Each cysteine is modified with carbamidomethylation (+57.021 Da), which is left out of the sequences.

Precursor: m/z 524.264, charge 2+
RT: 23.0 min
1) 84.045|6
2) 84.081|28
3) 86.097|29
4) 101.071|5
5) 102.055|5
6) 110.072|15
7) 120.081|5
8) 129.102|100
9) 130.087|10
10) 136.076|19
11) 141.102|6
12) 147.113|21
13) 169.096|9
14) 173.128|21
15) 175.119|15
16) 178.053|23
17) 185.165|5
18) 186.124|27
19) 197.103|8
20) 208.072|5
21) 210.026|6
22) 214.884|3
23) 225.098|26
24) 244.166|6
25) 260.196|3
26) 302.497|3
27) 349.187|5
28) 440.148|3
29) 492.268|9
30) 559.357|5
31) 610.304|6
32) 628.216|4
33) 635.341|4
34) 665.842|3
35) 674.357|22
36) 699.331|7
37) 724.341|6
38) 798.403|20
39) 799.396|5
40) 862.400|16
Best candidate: GKYEM[Oxidation]YLK (confidence 0.99)
Elemental formula: C48H74N10O14S
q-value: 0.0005
Organism: Homo sapiens
Ion assignments:
129.102,y1-H2O+
86.097,L/I immonium
84.081,K-NH3 immonium
186.124,b2+
147.113,y1+
798.403,y6-CH4SO+
136.076,Y immonium
862.400,y6+
130.087,y1-NH3+
169.096,b2-NH3+
699.331,y5+
84.045,E-H2O immonium
349.187,b3+
102.055,E immonium
635.341,y5-CH4SO+
440.148,internal YEM[Oxidation]
260.196,y2+

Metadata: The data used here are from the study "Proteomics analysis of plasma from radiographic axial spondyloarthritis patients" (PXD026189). Species: Homo sapiens. Conditions of this sample: material: depleted plasma; time: baseline; treatment: none (pre-treatment); clinical group: axial spondyloarthritis, responder. Protein digestion was performed with trypsin. Measurements were performed with Q Exactive HF as the instrument.